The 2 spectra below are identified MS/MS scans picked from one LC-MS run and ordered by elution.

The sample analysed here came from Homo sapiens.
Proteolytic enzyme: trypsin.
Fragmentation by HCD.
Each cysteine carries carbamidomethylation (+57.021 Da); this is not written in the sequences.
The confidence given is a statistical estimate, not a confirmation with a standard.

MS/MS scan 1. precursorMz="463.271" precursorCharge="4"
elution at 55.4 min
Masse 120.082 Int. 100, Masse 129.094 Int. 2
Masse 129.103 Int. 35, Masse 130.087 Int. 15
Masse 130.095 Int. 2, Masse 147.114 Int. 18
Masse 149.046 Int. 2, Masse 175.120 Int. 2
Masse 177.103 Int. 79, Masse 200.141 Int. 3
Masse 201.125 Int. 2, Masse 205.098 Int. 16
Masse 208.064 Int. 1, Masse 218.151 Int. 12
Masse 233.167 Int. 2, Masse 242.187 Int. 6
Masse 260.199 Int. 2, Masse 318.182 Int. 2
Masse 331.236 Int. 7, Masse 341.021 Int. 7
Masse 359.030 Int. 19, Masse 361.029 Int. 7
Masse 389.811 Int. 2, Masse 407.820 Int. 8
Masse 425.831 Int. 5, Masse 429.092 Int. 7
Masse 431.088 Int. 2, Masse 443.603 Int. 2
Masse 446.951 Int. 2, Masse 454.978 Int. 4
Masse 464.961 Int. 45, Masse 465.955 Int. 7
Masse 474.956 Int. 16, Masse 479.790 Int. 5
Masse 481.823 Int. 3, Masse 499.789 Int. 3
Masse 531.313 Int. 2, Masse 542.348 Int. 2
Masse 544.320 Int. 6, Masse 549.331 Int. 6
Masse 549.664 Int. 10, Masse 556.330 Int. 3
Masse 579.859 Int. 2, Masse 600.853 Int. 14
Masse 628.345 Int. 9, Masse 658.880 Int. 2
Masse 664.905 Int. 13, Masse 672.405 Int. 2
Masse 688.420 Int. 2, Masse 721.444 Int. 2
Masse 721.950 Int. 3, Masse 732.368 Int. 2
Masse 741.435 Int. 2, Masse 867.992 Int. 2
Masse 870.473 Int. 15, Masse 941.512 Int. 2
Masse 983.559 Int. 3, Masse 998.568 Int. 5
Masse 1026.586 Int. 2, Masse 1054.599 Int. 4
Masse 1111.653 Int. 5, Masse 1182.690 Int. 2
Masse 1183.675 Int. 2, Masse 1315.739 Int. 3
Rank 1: GFGFIKLESRALAEIAK (near certain)
Peaks accounted for: 120.082 imm F | 177.103 a2 | 129.103 y1-H2O | 147.114 y1 | 205.098 b2 | 130.087 y1-NH3 | 600.853 y11^2 | 664.905 y12^2 | 218.151 y2 | 549.664 y15^3+i | 331.236 y3 | 242.187 internal IK | 549.331 y15^3 | 479.790 y9^2 | 200.141 y2-H2O | 721.950 y13^2+i | 721.444 y13^2 | 318.182 internal GFI | 201.125 y2-NH3 | 1182.690 y11-H2O | 1183.675 y11-NH3 | 531.313 y5 | 443.603 y12^3

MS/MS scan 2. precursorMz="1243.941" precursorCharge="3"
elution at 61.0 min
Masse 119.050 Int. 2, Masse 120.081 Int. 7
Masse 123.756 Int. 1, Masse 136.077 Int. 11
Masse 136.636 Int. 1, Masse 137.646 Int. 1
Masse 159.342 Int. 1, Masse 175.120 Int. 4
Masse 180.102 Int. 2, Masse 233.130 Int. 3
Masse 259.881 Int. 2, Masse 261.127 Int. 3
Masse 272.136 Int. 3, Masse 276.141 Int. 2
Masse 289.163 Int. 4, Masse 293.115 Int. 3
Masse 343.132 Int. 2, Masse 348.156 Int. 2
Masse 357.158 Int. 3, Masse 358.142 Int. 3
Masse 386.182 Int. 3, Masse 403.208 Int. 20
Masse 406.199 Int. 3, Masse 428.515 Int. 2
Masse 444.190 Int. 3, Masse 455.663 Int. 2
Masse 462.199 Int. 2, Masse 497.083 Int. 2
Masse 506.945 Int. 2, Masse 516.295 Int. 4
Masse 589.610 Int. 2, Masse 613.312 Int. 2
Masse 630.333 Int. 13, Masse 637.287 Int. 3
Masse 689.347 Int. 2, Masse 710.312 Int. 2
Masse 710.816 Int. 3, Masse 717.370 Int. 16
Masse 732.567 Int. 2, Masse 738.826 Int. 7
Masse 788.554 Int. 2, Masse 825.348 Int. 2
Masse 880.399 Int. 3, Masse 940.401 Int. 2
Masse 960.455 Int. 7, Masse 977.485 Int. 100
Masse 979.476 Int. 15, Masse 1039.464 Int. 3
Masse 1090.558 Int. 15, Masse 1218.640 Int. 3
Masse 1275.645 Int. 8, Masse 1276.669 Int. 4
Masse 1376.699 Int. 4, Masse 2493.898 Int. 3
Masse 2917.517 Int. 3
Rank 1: NPYSFQSDVYAFGIVLYELM(ox)TGQLPYSNINNR (very likely)
Peaks accounted for: 977.485 y8 | 403.208 y3 | 717.370 y6 | 1090.558 y9 | 630.333 y5 | 136.077 imm Y | 1275.645 y11 | 120.081 imm F | 960.455 y8-NH3 | 516.295 y4 | 289.163 y2 | 1376.699 y12 | 175.120 y1 | 357.158 b3-H2O | 386.182 y3-NH3 | 358.142 b3-NH3 | 233.130 internal PY-CO | 261.127 internal PY | 444.190 b4-H2O | 293.115 internal YE | 406.199 internal LYE | 272.136 y2-NH3 | 1218.640 y10 | 613.312 y5-NH3 | 348.156 internal PYS | 462.199 b4